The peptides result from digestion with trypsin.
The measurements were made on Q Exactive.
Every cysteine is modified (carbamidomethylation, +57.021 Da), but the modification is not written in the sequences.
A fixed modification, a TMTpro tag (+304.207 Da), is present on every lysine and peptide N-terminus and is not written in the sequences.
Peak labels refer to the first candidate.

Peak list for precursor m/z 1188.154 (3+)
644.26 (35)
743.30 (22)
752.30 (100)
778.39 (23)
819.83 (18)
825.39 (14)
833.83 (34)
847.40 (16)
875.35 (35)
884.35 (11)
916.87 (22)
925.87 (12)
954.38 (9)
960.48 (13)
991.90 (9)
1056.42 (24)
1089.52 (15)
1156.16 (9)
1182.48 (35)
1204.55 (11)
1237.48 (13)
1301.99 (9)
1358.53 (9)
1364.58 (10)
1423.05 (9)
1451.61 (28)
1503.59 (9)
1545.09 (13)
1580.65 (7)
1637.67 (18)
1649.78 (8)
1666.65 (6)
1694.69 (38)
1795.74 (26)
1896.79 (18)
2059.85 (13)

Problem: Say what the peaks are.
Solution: 847.40 -> y6, 960.48 -> y7, 1089.52 -> y8, 1204.55 -> y9, 1364.58 -> y10, 1451.61 -> y11, 1580.65 -> y12, 1637.67 -> y13, 1694.69 -> y14, 1795.74 -> y15, 1896.79 -> y16, 2059.85 -> y17, 778.39 -> b4, 644.26 -> b7 2+, 1503.59 -> b9, 752.30 -> b9 2+, 1666.65 -> b10, 833.83 -> b10 2+, 884.35 -> b11 2+, 991.90 -> b14 2+, 1056.42 -> b15 2+, 1301.99 -> b19 2+, 1358.53 -> b20 2+, 1423.05 -> b21 2+, 1545.09 -> b23 2+, 743.30 -> b9-H2O 2+, 875.35 -> b11-H2O 2+, 925.87 -> b12-H2O 2+, 954.38 -> b13-H2O 2+, 1182.48 -> p-NH3 3+

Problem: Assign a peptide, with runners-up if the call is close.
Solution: TEQDHY(+79.97)ETDYTTGGESCDELEEDWIR
Confidence: 0.99

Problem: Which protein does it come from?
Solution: Occludin (OCLN, Q16625), residues 393 to 418.